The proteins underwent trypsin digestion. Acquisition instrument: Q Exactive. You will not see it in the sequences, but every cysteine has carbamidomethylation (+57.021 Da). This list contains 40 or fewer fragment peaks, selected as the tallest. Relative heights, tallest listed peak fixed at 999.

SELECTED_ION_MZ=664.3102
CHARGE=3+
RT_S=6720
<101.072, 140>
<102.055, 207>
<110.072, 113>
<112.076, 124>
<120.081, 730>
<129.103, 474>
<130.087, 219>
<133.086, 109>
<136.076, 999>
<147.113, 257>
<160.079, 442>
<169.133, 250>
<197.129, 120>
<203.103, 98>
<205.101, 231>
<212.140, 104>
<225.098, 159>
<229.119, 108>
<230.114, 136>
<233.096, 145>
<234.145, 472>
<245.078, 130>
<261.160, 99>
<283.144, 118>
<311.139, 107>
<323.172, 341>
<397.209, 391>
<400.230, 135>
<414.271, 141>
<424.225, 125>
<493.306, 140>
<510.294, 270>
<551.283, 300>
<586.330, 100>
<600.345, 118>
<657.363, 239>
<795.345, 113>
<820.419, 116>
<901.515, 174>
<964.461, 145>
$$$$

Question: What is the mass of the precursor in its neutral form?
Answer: Taking the proton mass 1.00728 off the m/z and then multiplying by 3 gives 1989.909 Da.

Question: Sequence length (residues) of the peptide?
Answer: A total of 17 residues.

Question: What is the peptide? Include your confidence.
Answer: {"MTPPQLDEDGSYFLYSK": "confident, 99%"}

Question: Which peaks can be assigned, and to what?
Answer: 136.076 = immonium Y, 120.081 = immonium F, 129.103 = y1-H2O, 234.145 = y2, 397.209 = y3, 323.172 = int. PPQ, 551.283 = int. PPQLD, 510.294 = y4, 147.113 = y1, 657.363 = y5, 205.101 = a2, 130.087 = y1-NH3, 102.055 = immonium E, 233.096 = b2, 101.072 = immonium Q, 245.078 = int. DE, 424.225 = int. YFL, 283.144 = int. YF-CO, 820.419 = y6, 229.119 = int. LD, 311.139 = int. YF, 261.160 = int. FL

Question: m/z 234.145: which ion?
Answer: m/z 234.145 represents y2, namely the last 2 residues (SK), charge 1+.

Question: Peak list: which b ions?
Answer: b2.